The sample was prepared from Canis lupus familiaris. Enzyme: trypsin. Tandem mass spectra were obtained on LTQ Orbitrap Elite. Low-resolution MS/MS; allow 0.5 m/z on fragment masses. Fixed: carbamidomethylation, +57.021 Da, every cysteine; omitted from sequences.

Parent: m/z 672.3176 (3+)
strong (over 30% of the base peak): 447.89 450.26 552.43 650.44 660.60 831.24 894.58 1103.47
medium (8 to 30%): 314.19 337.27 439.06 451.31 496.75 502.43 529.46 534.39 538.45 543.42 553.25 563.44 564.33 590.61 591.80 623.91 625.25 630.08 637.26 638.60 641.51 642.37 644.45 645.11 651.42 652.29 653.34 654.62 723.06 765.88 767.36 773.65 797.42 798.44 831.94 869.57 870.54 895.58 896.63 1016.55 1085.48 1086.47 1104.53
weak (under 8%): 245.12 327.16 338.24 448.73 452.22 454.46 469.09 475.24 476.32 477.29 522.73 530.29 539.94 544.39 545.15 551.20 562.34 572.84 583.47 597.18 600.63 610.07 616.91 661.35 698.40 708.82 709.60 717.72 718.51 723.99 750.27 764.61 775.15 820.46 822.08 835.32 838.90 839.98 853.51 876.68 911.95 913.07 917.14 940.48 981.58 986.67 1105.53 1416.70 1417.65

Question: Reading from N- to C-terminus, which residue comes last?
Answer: Arginine (R)

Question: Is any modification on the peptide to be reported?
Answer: No, nothing to report.

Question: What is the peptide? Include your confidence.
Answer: EPQDTYHYSPFSLFQR
ID confidence: 99%
Competing matches: none in contention

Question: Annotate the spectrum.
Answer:
327.16: a3+
337.27: b3-H2O+
447.89: y7++
450.26: y3+
451.31: y3+ M+1
552.43: b9-H2O++
563.44: y4+
572.84: y9++
610.07: b10++
641.51: y10++
650.44: y5+
651.42: y5+ M+1
723.06: y11++
773.65: y12++
797.42: y6+
798.44: y6+ M+1
831.24: y13++
894.58: y7+
895.58: y7+ M+1
981.58: y8+
1103.47: b9-H2O+
1104.53: b9-H2O+ M+1